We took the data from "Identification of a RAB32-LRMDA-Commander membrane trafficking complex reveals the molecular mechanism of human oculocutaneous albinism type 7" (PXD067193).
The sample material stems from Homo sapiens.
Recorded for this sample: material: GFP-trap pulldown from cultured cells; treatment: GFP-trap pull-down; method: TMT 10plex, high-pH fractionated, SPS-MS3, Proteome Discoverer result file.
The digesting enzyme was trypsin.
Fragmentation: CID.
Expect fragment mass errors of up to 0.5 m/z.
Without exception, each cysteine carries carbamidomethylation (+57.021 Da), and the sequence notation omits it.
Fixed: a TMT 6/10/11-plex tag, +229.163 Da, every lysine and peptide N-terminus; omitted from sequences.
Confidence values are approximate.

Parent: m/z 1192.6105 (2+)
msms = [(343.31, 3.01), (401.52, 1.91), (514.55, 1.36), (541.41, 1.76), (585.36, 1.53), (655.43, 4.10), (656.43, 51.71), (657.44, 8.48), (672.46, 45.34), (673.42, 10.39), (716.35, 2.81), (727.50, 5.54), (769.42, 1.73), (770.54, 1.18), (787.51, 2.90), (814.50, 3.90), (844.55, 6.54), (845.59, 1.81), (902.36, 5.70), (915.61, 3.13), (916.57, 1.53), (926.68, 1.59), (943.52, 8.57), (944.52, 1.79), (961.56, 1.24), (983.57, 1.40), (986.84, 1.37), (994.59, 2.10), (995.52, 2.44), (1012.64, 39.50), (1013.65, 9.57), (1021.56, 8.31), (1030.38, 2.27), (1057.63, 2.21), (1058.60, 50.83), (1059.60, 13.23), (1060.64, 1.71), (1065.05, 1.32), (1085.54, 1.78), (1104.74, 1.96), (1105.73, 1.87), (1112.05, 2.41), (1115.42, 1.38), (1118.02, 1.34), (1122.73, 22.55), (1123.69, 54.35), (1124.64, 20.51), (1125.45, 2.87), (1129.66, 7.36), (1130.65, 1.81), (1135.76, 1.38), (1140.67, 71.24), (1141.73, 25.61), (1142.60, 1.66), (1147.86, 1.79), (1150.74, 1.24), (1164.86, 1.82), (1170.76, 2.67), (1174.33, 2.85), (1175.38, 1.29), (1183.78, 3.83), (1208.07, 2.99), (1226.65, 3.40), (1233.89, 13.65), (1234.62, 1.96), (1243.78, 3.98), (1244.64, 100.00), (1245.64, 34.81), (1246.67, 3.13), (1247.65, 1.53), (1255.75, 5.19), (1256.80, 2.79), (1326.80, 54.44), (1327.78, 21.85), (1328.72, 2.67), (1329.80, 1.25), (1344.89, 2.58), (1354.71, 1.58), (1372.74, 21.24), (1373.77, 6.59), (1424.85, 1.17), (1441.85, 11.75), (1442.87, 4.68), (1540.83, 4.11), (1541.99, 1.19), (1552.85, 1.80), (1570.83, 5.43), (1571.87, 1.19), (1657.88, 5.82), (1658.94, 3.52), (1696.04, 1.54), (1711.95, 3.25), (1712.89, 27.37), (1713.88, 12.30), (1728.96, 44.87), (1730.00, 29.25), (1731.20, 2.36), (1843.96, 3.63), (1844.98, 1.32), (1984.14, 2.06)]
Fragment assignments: 672.46 (y6+) | 787.51 (y7+) | 844.55 (y8+) | 1012.64 (y10+) | 1140.67 (y11+) | 1255.75 (y12+) | 1326.80 (y13+) | 1441.85 (y14+) | 1570.83 (y15+) | 1657.88 (y16+) | 1728.96 (y17+) | 1843.96 (y18+) | 1021.56 (y20++) | 343.31 (b1+) | 656.43 (b4+) | 727.50 (b5+) | 814.50 (b6+) | 943.52 (b7+) | 1058.60 (b8+) | 1129.66 (b9+) | 1244.64 (b10+) | 1372.74 (b11+) | 1540.83 (b13+) | 1712.89 (b15+) | 1984.14 (b18+) | 655.43 (y6-NH3+) | 994.59 (y10-H2O+) | 995.52 (y10-NH3+) | 1122.73 (y11-H2O+) | 1123.69 (y11-NH3+) | 1711.95 (y17-NH3+) | 1226.65 (b10-H2O+) | 1354.71 (b11-H2O+) | 1183.78 (prec-H2O++) | 657.44 (b4+ iso1) | 673.42 (y6+ iso1) | 845.59 (y8+ iso1) | 944.52 (b7+ iso1) | 1013.65 (y10+ iso1) | 1059.60 (b8+ iso1) | 1124.64 (y11-NH3+ iso1) | 1130.65 (b9+ iso1) | 1141.73 (y11+ iso1) | 1245.64 (b10+ iso1) | 1256.80 (y12+ iso1) | 1327.78 (y13+ iso1) | 1373.77 (b11+ iso1) | 1442.87 (y14+ iso1) | 1541.99 (b13+ iso1) | 1571.87 (y15+ iso1) | 1658.94 (y16+ iso1) | 1713.88 (b15+ iso1) | 1730.00 (y17+ iso1) | 1844.98 (y18+ iso1)
Rank 1: LPTDASEDADQPAGDSAILLR (99%)
Mods: only the fixed ones
Backbone bonds with an ion: 14 of 20
Source protein: Coiled-coil domain-containing protein 22 (CCDC22, O60826)
Position in protein: 108-128
Species: Homo sapiens
Neutral mass: 2383.206 Da